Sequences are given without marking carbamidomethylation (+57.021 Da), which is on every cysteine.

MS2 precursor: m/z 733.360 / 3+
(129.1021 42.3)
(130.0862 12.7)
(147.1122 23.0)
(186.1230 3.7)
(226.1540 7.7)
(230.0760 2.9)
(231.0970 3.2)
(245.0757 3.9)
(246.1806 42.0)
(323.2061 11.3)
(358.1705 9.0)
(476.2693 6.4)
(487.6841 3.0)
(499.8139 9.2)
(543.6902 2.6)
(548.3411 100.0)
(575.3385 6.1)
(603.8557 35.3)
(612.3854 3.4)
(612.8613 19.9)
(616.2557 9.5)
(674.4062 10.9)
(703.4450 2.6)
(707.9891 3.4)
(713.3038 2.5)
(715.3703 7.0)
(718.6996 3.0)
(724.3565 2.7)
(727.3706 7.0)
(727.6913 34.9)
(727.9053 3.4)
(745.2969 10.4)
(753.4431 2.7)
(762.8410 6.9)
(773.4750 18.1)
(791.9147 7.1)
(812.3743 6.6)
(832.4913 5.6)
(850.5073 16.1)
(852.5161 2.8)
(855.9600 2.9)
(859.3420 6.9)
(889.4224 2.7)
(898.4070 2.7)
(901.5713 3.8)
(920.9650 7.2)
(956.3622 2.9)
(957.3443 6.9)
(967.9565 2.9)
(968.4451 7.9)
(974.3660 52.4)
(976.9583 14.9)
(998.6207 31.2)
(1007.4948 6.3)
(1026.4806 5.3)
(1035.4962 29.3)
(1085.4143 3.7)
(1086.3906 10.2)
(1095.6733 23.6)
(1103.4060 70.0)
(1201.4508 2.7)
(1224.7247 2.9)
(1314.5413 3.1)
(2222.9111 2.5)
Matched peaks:
| m/z | ion |
|---|---|
| 147.1122 | y1 +K |
| 246.1806 | y2 +V |
| 476.2693 | y4 +TE |
| 575.3385 | y5 +V |
| 674.4062 | y6 +V |
| 773.4750 | y7 +V |
| 901.5713 | y8 +K |
| 998.6207 | y9 +P |
| 499.8139 | y9²⁺ |
| 1095.6733 | y10 +P |
| 548.3411 | y10²⁺ |
| 1224.7247 | y11 +E |
| 612.8613 | y11²⁺ |
| 791.9147 | y14²⁺ +END |
| 920.9650 | y16²⁺ +EE |
| 1035.4962 | y19²⁺ +GGD |
| 186.1230 | b2 +KG |
| 358.1705 | b4 +GD |
| 616.2557 | b6 +EE |
| 745.2969 | b7 +E |
| 859.3420 | b8 +N |
| 974.3660 | b9 +D |
| 487.6841 | b9²⁺ |
| 1103.4060 | b10 +E |
| 713.3038 | b13²⁺ +PPK |
| 762.8410 | b14²⁺ +V |
| 812.3743 | b15²⁺ +V |
| 976.9583 | b18²⁺ +VTE |
| 1026.4806 | b19²⁺ +V |
| 129.1021 | y1-H2O |
| 130.0862 | y1-NH3 |
| 603.8557 | y11-H2O²⁺ |
| 956.3622 | b9-H2O |
| 957.3443 | b9-NH3 |
| 1086.3906 | b10-NH3 |
| 543.6902 | b10-NH3²⁺ |
| 967.9565 | b18-H2O²⁺ |
| 968.4451 | b18-NH3²⁺ |
| 727.6913 | precursor-NH3³⁺ |
| 226.1540 | int PK |
| 230.0760 | int ND |
| 231.0970 | int TE |
| 245.0757 | int DE |
| 323.2061 | int PPK |
Best candidate: KGGDEEENDEPPKVVVTEVK 90%
Modifications: none
Monoisotopic mass: 2197.0750 Da
Cleavages seen: 16 of 19
Protein match: Nuclear pore complex protein Nup50 (NUP50, Q9UKX7)
Residues: 334-353
Order not shown by the fragments: G3-D4, T17-E18

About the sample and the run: The sample is from Homo sapiens. Dissociation method: HCD.